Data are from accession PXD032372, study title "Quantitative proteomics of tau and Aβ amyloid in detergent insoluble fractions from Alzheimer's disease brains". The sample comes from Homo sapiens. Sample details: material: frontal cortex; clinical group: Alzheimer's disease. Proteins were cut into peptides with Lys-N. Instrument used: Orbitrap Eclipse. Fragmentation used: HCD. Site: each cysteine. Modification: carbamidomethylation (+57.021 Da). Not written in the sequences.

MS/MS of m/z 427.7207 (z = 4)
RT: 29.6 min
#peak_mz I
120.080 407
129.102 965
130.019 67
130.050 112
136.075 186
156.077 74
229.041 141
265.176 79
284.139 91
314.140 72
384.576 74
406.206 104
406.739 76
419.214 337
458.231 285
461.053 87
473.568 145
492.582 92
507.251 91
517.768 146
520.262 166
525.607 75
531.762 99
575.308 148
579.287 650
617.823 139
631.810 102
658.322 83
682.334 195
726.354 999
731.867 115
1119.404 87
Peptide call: KEAETRAEFAERTVA
Confidence: strong
PTMs: none
Monoisotopic mass: 1706.8588 Da
Precursor error: -3.0 ppm
Intensity explained: 20%
Bonds covered: 6 of 14
Organism: Homo sapiens
Neutral mass: 1706.854 Da
Order taken from the database: K1-E4, T5-F9, V14-A15
Fragment ions: y5+ at 575.308 | b4+ at 458.231 | b9++ at 531.762 | b11++ at 631.810 | b12+++ at 473.568 | b13+++ at 507.251 | Imm-F at 120.080